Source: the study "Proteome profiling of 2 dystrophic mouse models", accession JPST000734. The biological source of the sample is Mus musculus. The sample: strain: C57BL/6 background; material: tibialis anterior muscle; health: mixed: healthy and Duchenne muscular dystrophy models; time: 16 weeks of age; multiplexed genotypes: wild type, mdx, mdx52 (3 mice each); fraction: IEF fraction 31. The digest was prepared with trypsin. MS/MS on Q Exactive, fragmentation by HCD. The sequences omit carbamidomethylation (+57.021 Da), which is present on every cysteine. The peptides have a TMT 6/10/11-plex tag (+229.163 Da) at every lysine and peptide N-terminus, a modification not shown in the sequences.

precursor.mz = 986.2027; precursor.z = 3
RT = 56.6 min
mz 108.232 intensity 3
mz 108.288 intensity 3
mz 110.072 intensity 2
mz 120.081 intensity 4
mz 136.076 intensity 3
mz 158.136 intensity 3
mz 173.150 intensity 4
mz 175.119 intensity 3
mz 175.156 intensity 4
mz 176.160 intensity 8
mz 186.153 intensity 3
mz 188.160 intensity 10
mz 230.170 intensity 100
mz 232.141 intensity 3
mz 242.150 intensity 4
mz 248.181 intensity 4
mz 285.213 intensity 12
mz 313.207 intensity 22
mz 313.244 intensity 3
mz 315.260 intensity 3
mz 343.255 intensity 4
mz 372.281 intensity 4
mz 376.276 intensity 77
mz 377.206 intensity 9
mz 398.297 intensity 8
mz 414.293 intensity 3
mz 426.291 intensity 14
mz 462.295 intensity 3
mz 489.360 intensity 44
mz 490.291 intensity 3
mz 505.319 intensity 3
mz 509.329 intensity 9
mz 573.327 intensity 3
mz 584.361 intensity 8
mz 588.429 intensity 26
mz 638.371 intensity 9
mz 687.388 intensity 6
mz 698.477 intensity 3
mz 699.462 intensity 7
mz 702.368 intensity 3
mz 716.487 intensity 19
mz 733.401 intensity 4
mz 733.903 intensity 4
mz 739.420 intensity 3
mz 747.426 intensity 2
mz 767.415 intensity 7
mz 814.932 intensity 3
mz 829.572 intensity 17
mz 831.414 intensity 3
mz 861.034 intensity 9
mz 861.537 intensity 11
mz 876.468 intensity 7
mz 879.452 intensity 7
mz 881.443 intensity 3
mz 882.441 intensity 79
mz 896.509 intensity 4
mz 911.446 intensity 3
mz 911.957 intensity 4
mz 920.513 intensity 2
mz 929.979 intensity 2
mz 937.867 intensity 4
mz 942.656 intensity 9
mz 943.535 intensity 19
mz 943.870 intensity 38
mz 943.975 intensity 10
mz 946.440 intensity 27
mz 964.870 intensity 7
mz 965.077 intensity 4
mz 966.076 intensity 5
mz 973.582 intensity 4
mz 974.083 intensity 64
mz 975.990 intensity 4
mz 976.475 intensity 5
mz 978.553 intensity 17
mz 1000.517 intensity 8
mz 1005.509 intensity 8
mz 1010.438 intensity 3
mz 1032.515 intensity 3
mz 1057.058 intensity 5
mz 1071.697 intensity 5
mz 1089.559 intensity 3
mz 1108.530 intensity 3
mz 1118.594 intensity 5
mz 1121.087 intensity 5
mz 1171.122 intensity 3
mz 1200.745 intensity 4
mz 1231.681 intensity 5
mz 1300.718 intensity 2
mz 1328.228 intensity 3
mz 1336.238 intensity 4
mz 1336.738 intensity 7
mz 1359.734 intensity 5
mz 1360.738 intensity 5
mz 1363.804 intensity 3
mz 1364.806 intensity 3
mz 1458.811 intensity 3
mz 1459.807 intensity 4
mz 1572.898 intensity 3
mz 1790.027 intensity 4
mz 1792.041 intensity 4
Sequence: M[+15.9949]LM[+15.9949]EEDPEKYEELLQVIK, probability 99%
PTMs: oxidation on M1 and oxidation on M3; Error: +2.3 ppm; Share of listed intensity explained: 53%; Bonds covered: 13 of 17; Measured neutral mass: 2955.586 Da
Peak assignments: 136.076 -> imm(Y), 230.170 -> intact tag, 376.276 -> y1, 377.206 -> b1, 426.291 -> b2-CH4SO, 462.295 -> a2, 489.360 -> y2, 490.291 -> b2, 573.327 -> b3-CH4SO, 584.361 -> internal-PEK, 588.429 -> y3, 698.477 -> y4-H2O, 699.462 -> y4-NH3, 702.368 -> b4-CH4SO, 716.487 -> y4, 747.426 -> internal-PEKY, 829.572 -> y5, 831.414 -> b5-CH4SO, 861.034 -> y10++, 861.537 -> y10++ M+1, 876.468 -> internal-PEKYE, 942.656 -> y6, 946.440 -> b6-CH4SO, 964.870 -> precursor-CH4SO+++, 965.077 -> y12-H2O++, 974.083 -> y12++, 1005.509 -> internal-PEKYEE, 1010.438 -> b6, 1071.697 -> y7, 1200.745 -> y8, 1363.804 -> y9, 1364.806 -> y9 M+1